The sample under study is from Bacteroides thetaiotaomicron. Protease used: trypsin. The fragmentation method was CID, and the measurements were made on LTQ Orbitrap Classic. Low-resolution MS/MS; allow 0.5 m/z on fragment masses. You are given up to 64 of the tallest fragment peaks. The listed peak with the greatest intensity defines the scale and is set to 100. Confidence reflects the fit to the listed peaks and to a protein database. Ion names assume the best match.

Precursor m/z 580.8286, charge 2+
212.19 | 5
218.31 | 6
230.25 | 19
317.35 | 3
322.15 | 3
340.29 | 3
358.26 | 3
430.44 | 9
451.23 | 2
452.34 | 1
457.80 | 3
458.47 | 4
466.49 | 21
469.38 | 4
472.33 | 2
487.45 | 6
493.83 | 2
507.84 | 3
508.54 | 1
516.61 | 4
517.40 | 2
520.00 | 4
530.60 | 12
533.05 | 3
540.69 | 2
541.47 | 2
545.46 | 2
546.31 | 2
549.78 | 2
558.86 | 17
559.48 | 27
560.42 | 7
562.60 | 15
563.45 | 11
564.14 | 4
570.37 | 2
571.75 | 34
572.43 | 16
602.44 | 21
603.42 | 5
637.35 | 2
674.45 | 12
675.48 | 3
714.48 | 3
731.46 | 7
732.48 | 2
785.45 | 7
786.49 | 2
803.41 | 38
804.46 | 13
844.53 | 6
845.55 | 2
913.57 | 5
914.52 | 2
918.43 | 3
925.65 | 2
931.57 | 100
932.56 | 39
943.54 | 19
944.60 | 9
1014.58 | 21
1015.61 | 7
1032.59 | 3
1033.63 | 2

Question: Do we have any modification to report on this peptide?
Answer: Modifications to report: none.

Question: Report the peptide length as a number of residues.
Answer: A total of 10 residues.

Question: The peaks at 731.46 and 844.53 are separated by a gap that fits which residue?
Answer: The gap is 113.07, which matches leucine or isoleucine (L/I), residue mass 113.08.

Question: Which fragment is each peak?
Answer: 212.19 [b(2)-H2O], 218.31 [y(2)], 230.25 [b(2)], 317.35 [y(3)], 340.29 [b(3)-H2O], 358.26 [b(3)], 430.44 [y(4)], 466.49 [y(8)(2+)], 469.38 [b(4)-H2O], 487.45 [b(4)], 530.60 [y(9)(2+)], 541.47 [y(5)-H2O], 559.48 [y(5)], 560.42 [y(5) M+1], 571.75 [p-H2O(2+)], 602.44 [b(5)], 603.42 [b(5) M+1], 674.45 [y(6)], 675.48 [y(6) M+1], 714.48 [b(6)-NH3], 731.46 [b(6)], 732.48 [b(6) M+1], 785.45 [y(7)-H2O], 803.41 [y(7)], 804.46 [y(7) M+1], 844.53 [b(7)], 845.55 [b(7) M+1], 913.57 [y(8)-H2O], 931.57 [y(8)], 932.56 [y(8) M+1], 943.54 [b(8)], 944.60 [b(8) M+1], 1014.58 [b(9)], 1015.61 [b(9) M+1]

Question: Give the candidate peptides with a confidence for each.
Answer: TKKEDEIVAK (confidence 99%)

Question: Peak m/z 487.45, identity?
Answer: The signal at m/z 487.45 is annotated b(4): the first 4 residues (TKKE), charge 1+.

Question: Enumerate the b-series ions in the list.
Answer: b2, b3, b4, b5, b6, b7, b8 and b9.

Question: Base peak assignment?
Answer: The peak at m/z 931.57 is the ion y(8), which here means the last 8 residues (KEDEIVAK), charge 1+.